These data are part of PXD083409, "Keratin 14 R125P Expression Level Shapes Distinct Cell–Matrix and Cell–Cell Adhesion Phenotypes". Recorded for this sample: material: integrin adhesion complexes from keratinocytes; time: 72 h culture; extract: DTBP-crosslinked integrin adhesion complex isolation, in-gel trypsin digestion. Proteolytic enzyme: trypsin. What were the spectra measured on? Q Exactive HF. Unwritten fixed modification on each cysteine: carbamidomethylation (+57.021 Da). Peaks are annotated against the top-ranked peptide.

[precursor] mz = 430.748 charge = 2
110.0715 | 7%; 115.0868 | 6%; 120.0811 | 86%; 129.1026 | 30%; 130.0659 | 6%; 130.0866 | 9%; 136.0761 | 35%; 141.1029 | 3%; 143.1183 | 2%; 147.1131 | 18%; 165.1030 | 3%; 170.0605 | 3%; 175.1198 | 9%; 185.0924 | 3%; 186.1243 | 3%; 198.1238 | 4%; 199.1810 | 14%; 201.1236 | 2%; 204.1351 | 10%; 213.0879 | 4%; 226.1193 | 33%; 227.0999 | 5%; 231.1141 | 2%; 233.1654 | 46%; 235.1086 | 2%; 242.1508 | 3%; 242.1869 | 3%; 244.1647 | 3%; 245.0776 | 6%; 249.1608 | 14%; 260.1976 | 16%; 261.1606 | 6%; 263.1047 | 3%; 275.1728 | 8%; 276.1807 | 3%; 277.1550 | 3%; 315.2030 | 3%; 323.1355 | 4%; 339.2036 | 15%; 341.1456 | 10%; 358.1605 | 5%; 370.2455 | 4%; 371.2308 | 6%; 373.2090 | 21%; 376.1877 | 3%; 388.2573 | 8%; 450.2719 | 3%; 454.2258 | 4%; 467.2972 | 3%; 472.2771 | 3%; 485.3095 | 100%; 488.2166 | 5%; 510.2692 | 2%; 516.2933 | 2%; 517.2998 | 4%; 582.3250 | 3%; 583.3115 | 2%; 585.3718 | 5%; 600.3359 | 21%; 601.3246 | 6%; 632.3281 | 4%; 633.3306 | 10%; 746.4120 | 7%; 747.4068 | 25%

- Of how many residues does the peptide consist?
  Residue count: 7.

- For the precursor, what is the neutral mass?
  Take the m/z, subtract 1.00728, multiply what remains by 2, and you get 859.481 Da.

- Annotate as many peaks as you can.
  m/z 147.1131: y1
m/z 260.1976: y2
m/z 388.2573: y3
m/z 485.3095: y4
m/z 600.3359: y5
m/z 747.4068: y6
m/z 261.1606: b2
m/z 376.1877: b3
m/z 129.1026: y1-H2O
m/z 130.0866: y1-NH3
m/z 242.1869: y2-H2O
m/z 370.2455: y3-H2O
m/z 371.2308: y3-NH3
m/z 467.2972: y4-H2O
m/z 582.3250: y5-H2O
m/z 583.3115: y5-NH3
m/z 233.1654: a2
m/z 185.0924: int. DP-CO
m/z 198.1238: int. PQ-CO
m/z 213.0879: int. DP
m/z 226.1193: int. PQ
m/z 235.1086: int. FD-CO
m/z 242.1508: int. QL
m/z 263.1047: int. FD
m/z 339.2036: int. PQL
m/z 341.1456: int. DPQ
m/z 488.2166: int. FDPQ
m/z 120.0811: imm(F)

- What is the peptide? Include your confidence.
  LFDPQLK
Conf.: 99%

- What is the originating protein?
  Protein transport protein Sec16A (SEC16A, O15027), residues 1857 to 1863.